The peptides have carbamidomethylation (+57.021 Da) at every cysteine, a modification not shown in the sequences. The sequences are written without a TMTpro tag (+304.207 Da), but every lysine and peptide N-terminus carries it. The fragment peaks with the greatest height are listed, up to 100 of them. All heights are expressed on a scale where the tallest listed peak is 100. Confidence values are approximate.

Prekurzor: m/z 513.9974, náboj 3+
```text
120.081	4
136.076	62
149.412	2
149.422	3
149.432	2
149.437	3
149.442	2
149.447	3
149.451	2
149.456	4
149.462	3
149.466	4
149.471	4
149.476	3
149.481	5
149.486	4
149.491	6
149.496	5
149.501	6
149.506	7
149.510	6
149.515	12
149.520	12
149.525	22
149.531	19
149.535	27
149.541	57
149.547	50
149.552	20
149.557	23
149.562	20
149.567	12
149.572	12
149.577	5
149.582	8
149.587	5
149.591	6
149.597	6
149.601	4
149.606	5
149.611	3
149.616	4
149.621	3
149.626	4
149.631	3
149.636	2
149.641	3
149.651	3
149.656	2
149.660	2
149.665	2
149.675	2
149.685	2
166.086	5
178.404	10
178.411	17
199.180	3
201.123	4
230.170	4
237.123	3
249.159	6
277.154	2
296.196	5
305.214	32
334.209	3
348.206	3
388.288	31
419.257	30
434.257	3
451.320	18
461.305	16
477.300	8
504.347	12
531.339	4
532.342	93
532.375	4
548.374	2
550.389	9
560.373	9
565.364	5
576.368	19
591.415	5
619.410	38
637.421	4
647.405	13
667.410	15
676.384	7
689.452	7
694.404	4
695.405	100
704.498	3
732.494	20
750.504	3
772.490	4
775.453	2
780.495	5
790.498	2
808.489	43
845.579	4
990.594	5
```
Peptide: NLYIIS(-h2o)VK [90%]
Mods: dehydration on S6 | Molecular formula: C61[13C]14H124N12[15N]4O17 | Theoretical neutral mass: 1538.9681 Da | Error: +1.4 ppm | Cleavages seen: 7 of 7 | Source protein: Large ribosomal subunit protein uL14 (RPL23, P62829) | Position in protein: 36-43 | Observed mass: 1538.970 Da | Order not fixed by the main ion series: none
Annotation: {"695.405": "b3", "532.342": "b2", "136.076": "Y immonium", "808.489": "b4", "619.410": "y3", "305.214": "intact tag", "419.257": "b1", "732.494": "y4", "451.320": "y1", "667.410": "a3", "504.347": "a2", "550.389": "y2", "780.495": "a4", "990.594": "b6", "296.196": "int(IIS(-h2o))", "845.579": "y5", "532.375": "y2-H2O"}

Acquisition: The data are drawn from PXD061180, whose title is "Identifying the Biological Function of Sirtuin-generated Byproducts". The sample under study is from Homo sapiens. Sample details: strain: HCT116; material: cell lysate; extract: soluble fraction after 48-58 °C heat gradient; multiplexed treatments: water control, O-acetyl-ADP-ribose, ADP-ribose, nicotinamide, NAD, AMP (1 mM each). The digesting enzyme was trypsin. Run on Orbitrap Fusion Lumos, fragmented with HCD.